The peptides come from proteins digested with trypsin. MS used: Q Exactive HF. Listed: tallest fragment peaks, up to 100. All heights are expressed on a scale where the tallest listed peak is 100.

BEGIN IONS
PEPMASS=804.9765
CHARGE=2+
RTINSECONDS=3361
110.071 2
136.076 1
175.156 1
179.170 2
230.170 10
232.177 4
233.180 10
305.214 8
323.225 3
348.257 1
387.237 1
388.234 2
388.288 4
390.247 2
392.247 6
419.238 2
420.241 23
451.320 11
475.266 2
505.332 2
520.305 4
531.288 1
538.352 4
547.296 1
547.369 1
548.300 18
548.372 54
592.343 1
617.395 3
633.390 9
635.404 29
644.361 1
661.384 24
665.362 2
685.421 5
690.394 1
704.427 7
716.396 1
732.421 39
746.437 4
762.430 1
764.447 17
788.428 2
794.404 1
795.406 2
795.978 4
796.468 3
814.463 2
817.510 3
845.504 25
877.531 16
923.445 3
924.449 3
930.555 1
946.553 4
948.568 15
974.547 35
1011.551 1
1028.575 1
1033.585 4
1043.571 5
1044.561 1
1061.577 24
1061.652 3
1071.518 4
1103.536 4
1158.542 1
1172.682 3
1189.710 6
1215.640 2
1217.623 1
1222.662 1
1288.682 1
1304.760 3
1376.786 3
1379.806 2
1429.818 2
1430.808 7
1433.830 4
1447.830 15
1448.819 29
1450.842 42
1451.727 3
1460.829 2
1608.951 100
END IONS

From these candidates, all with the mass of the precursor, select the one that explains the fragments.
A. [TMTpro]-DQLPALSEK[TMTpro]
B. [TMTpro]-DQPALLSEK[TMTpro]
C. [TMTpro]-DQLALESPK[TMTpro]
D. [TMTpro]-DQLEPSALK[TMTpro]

C: [TMTpro]-DQLALESPK[TMTpro].

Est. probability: 0.99
Matched peaks: 305.214 whole tag | 392.247 a1+ | 420.241 b1+ | 451.320 y1+ | 520.305 a2+ | 548.300 b2+ | 548.372 y2+ | 617.395 y3-H2O+ | 633.390 a3+ | 635.404 y3+ | 644.361 b3-NH3+ | 661.384 b3+ | 704.427 a4+ | 732.421 b4+ | 746.437 y4-H2O+ | 764.447 y4+ | 795.978 p-H2O++ | 796.468 p-NH3++ | 817.510 a5+ | 845.504 b5+ | 877.531 y5+ | 930.555 y6-H2O+ | 946.553 a6+ | 948.568 y6+ | 974.547 b6+ | 1033.585 a7+ | 1043.571 b7-H2O+ | 1044.561 b7-NH3+ | 1061.577 b7+ | 1061.652 y7+ | 1172.682 y8-NH3+ | 1189.710 y8+ | 1608.951 p+